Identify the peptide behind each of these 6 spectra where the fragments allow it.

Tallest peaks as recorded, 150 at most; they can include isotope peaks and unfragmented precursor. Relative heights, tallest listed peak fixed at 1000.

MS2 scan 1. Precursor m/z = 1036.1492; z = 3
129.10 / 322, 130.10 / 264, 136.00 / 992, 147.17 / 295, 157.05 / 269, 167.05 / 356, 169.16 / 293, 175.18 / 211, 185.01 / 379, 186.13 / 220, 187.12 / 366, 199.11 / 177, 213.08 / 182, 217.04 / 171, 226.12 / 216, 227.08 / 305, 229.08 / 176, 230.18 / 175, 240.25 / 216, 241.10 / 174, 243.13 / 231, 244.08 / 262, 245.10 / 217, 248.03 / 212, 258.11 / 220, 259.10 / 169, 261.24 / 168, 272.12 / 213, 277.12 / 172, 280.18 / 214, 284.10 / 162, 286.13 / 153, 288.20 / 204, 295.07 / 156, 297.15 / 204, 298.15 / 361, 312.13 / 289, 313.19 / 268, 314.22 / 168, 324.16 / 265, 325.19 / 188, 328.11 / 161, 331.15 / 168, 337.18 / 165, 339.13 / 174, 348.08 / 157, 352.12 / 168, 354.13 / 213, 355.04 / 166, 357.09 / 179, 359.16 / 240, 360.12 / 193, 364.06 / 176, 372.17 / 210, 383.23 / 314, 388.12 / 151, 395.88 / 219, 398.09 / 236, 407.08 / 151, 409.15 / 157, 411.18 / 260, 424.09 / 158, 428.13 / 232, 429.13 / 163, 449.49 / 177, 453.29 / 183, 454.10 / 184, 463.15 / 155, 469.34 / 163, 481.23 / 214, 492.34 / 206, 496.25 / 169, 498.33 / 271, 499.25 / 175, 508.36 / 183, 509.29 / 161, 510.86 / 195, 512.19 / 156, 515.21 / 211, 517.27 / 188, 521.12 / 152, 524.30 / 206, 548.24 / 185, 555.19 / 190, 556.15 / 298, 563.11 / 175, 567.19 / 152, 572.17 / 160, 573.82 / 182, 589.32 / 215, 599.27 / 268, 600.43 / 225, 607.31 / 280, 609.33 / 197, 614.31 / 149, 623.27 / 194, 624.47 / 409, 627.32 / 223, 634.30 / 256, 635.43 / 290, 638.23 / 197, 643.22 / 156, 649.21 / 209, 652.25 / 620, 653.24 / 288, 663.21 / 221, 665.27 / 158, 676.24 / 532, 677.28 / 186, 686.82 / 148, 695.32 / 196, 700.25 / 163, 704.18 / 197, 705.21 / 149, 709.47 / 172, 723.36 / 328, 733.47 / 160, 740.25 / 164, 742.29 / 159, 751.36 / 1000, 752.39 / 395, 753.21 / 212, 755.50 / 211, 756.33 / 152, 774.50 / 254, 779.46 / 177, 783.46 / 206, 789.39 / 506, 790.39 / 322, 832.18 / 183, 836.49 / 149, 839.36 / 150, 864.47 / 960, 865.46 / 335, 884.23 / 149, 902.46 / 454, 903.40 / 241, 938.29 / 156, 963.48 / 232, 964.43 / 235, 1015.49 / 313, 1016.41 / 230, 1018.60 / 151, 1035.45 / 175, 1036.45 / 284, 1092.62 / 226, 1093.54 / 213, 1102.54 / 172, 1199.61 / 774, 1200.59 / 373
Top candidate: unidentified

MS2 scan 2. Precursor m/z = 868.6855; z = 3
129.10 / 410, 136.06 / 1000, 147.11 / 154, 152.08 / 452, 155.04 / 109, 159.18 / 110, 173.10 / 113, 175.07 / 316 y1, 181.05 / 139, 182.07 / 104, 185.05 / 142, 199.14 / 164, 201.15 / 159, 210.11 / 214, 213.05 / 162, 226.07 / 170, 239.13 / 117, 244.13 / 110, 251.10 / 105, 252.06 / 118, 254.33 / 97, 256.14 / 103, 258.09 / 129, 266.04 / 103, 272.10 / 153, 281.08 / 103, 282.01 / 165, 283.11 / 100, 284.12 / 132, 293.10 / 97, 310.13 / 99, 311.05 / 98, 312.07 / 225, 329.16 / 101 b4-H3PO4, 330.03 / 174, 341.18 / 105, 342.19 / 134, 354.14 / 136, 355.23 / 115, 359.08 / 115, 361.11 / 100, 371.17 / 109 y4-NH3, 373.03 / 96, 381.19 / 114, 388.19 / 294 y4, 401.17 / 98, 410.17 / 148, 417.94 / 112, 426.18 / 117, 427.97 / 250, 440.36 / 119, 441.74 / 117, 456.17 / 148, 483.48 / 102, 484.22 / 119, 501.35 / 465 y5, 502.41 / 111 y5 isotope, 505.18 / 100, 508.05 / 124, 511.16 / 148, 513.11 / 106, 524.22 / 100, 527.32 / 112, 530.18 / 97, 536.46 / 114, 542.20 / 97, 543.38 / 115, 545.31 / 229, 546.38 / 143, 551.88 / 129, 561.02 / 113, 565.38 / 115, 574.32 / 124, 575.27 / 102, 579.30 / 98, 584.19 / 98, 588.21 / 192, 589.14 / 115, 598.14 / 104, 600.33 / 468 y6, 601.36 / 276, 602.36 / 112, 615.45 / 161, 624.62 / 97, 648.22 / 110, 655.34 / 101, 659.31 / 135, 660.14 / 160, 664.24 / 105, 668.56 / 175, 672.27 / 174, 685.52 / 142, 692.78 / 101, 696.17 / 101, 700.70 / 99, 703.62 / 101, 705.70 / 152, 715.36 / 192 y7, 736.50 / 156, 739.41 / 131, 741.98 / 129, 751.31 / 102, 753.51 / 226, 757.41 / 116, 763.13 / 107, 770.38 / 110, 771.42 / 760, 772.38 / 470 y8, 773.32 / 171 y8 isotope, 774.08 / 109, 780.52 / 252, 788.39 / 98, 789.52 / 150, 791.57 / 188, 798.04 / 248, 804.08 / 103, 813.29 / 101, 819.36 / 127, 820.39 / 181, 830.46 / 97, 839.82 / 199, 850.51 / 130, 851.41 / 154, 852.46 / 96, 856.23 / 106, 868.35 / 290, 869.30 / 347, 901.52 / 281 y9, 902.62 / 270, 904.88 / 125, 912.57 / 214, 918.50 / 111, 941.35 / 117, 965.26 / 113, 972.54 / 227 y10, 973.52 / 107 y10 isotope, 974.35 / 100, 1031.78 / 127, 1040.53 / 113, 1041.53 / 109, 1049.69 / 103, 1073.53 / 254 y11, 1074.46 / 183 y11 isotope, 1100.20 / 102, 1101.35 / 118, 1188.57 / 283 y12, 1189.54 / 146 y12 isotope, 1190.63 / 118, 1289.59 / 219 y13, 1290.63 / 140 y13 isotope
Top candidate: S[+79.9663]ASTES[+79.9663]GFHNHTDTAEGDVLAAAR, very low, 35%; or SAS[+79.9663]TES[+79.9663]GFHNHTDTAEGDVLAAAR, very low, 20%; or SAST[+79.9663]ES[+79.9663]GFHNHTDTAEGDVLAAAR, very low, 20%; or S[+79.9663]AS[+79.9663]TESGFHNHTDTAEGDVLAAAR, very low, 10%
Positional isomers that this scan does not fully resolve.

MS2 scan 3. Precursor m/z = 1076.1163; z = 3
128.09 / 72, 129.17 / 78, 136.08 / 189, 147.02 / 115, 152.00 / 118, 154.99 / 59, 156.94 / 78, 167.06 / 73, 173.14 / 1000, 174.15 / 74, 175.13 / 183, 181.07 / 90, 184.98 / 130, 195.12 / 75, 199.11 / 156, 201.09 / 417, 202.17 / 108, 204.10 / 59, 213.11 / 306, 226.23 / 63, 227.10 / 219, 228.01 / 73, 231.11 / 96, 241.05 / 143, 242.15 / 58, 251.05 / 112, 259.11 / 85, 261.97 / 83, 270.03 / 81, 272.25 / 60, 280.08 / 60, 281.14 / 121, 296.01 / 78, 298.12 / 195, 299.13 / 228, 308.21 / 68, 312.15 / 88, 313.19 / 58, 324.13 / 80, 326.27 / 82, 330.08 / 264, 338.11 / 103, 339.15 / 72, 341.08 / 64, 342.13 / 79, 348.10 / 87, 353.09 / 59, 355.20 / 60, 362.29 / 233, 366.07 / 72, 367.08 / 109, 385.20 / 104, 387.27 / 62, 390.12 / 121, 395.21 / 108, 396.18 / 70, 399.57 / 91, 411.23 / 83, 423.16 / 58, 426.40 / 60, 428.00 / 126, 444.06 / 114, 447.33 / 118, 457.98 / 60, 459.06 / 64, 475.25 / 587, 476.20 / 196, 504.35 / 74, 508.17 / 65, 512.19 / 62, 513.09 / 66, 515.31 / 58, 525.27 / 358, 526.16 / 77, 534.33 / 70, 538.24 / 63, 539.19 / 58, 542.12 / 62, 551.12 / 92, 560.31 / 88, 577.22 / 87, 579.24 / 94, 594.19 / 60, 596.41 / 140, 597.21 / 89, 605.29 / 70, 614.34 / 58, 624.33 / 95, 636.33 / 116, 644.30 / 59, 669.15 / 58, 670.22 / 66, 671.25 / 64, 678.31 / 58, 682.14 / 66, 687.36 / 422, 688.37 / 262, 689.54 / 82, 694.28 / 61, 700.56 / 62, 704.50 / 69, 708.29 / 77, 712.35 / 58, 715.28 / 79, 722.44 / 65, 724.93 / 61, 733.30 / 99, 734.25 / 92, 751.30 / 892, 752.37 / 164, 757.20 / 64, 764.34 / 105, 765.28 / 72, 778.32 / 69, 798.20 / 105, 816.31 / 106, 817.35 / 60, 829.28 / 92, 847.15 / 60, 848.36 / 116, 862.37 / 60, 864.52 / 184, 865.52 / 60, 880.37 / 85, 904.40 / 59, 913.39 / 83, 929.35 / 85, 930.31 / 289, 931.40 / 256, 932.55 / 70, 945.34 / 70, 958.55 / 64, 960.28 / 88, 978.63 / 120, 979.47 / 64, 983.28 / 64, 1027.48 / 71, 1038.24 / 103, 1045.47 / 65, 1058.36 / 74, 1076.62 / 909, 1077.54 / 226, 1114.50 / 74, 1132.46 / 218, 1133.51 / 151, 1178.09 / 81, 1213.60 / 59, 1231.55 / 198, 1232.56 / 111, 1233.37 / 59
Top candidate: unknown

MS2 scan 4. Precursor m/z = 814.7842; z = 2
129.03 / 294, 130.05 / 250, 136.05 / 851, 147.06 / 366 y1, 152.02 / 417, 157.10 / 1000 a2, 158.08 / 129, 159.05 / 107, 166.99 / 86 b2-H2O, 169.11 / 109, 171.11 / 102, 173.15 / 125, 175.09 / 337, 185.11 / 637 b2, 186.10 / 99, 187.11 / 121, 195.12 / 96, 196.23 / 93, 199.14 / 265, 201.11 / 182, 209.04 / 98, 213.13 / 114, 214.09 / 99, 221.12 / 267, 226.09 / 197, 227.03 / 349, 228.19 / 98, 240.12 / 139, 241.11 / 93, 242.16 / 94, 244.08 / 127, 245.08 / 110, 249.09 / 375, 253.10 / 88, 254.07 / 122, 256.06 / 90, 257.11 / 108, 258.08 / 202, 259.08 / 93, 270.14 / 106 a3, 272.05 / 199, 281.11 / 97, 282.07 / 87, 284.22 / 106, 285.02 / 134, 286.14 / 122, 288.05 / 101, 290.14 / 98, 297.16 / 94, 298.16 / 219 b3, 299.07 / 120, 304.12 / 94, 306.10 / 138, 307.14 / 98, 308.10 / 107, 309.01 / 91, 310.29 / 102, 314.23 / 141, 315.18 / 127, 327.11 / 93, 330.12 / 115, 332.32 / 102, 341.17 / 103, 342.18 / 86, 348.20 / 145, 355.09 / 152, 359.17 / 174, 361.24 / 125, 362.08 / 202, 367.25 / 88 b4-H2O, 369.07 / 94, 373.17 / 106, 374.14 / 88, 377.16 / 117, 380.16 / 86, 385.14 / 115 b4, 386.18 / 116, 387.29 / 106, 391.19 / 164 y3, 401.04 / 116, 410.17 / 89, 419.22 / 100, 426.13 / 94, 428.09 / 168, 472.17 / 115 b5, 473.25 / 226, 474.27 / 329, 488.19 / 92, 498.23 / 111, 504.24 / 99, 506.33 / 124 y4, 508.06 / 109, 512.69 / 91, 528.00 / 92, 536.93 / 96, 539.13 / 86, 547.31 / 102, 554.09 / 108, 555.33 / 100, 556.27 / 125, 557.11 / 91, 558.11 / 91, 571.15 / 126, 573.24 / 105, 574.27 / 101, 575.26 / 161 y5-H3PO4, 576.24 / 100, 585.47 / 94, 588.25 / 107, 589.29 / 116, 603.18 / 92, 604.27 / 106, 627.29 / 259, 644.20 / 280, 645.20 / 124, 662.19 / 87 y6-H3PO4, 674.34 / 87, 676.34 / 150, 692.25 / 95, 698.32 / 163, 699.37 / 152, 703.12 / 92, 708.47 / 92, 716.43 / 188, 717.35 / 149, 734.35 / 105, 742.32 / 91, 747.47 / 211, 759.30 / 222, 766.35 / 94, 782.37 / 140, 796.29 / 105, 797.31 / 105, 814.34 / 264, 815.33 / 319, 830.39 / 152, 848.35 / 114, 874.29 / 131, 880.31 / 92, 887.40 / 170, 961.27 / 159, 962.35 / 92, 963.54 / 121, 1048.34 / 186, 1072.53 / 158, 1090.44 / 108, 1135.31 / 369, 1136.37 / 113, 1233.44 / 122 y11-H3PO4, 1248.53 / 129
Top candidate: AIISSS[+79.9663]DDSS[+79.9663]DEDK, low, 40%; or AIISSSDDS[+79.9663]S[+79.9663]DEDK, very low, 20%; or AIISS[+79.9663]SDDSS[+79.9663]DEDK, very low, 15%; or AIISSS[+79.9663]DDS[+79.9663]SDEDK, very low, 10%
Positional isomers that this scan does not fully resolve.

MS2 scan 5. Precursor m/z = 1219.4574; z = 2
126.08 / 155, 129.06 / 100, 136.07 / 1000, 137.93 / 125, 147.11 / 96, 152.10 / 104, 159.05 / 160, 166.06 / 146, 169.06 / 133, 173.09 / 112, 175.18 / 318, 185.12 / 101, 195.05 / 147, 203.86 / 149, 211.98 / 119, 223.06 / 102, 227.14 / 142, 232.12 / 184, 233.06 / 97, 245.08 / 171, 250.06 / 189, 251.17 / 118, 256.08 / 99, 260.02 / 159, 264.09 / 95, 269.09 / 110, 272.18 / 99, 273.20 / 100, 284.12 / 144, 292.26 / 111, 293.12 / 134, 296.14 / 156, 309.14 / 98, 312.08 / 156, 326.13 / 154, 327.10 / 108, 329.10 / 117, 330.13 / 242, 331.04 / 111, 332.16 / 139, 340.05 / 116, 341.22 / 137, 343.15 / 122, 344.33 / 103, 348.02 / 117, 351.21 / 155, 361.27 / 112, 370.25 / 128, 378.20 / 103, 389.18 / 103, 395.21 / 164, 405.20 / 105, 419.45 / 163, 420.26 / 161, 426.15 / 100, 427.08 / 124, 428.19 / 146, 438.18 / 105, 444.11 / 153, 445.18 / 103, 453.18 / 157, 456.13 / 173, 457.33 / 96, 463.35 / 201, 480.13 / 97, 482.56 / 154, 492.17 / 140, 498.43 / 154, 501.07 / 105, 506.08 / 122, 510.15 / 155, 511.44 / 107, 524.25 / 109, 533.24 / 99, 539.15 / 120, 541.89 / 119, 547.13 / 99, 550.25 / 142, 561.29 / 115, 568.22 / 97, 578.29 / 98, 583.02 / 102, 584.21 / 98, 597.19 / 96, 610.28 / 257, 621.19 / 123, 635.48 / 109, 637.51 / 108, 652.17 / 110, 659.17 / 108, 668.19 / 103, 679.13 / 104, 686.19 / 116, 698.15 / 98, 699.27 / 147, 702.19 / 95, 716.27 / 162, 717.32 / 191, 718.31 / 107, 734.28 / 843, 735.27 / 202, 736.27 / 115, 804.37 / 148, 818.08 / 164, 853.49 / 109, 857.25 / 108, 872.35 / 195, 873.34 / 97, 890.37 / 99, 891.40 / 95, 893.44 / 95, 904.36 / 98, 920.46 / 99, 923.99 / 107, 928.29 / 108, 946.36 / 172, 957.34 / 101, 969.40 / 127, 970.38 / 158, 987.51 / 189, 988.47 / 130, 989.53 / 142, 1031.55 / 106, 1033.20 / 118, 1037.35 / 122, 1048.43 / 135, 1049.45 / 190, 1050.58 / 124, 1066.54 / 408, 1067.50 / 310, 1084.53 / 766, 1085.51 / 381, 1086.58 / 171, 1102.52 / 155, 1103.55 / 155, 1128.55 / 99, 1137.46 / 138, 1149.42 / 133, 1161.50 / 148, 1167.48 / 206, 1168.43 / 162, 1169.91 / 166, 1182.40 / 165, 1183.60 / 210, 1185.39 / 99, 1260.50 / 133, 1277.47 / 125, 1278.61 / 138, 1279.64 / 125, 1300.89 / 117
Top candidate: no reliable match

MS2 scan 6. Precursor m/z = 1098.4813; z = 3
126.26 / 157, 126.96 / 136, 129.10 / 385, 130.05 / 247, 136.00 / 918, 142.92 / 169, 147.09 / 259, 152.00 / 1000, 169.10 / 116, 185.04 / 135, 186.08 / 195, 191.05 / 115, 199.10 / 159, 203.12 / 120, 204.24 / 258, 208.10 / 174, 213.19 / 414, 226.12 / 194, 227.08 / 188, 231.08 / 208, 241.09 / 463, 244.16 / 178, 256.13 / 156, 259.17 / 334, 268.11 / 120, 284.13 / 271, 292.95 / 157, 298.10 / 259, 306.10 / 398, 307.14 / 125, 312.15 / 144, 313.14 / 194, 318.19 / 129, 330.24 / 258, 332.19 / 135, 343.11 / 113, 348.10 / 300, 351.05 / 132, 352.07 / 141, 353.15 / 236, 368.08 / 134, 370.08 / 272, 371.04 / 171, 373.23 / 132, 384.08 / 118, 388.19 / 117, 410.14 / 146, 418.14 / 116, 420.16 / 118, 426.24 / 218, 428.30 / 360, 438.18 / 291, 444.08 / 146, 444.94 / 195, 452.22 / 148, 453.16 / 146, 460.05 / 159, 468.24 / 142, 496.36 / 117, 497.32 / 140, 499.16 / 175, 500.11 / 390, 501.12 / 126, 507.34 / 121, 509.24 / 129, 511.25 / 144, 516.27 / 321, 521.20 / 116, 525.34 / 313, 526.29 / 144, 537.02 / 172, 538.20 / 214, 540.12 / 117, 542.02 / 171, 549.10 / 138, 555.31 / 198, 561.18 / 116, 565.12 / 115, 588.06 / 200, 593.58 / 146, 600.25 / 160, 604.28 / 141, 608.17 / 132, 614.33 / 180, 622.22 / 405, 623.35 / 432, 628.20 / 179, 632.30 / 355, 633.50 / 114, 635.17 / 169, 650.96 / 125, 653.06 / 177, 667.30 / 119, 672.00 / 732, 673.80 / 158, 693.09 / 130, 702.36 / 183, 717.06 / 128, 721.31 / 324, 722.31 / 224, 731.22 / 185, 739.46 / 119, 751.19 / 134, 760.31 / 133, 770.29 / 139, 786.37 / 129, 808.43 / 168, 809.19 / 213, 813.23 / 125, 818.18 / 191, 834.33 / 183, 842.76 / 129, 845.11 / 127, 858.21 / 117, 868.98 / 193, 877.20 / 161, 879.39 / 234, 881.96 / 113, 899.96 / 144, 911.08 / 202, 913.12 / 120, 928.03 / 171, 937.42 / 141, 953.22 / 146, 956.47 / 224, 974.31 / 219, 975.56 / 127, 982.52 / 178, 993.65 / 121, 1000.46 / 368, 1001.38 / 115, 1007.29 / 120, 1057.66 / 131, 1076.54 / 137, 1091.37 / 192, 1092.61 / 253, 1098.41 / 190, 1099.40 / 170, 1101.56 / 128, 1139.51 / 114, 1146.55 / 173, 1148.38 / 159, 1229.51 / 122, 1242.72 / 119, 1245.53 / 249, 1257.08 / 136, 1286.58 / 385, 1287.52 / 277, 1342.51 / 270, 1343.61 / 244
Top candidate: none found

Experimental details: The sample was taken from Mus musculus. Source instrument: Orbitrap Fusion Lumos. Low-resolution MS/MS; allow 0.5 m/z on fragment masses.